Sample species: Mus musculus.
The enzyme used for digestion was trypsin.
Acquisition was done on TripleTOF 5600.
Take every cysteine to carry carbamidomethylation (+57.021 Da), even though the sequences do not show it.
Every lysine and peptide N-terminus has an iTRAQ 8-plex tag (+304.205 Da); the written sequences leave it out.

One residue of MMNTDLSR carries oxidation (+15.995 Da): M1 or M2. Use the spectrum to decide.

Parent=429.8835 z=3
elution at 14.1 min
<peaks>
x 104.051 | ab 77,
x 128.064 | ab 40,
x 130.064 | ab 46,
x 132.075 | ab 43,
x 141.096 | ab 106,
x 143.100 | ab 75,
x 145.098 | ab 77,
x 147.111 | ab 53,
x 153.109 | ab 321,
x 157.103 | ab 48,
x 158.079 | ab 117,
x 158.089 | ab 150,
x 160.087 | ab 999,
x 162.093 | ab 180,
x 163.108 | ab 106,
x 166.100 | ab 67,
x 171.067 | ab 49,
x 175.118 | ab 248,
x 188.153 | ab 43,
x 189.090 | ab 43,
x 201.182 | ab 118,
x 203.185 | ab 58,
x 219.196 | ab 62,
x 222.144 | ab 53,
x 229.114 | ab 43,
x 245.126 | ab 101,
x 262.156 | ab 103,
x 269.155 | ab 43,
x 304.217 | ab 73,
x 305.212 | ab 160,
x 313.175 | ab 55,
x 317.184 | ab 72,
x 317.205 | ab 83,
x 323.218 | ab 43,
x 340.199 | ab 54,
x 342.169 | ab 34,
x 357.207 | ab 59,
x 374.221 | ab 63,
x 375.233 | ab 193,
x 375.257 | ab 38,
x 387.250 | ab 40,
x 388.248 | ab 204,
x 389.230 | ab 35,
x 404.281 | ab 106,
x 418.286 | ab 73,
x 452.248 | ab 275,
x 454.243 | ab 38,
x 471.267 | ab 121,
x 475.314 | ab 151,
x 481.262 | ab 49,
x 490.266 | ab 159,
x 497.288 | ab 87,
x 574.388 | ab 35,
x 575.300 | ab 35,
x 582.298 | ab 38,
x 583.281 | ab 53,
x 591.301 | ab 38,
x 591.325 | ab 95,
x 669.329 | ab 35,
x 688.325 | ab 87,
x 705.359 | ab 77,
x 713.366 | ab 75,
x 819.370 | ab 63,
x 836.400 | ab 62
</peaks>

Agreement with b1+ at 452.248 and y7+ at 836.400 is found for M1 but not for M2. Site assignment: M1 (M[Oxidation]MNTDLSR).

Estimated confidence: 0.99
Interpreted peaks: 175.12 is y1+; 262.16 is y2+; 375.23 is y3+; 490.27 is y4+; 591.30 is y5+; 705.36 is y6+; 836.40 is y7+; 452.25 is b1+; 583.28 is b2+; 245.13 is y2-NH3+; 688.33 is y6-NH3+; 819.37 is y7-NH3+; 669.33 is a3+; 104.05 is immonium M; 305.21 is intact tag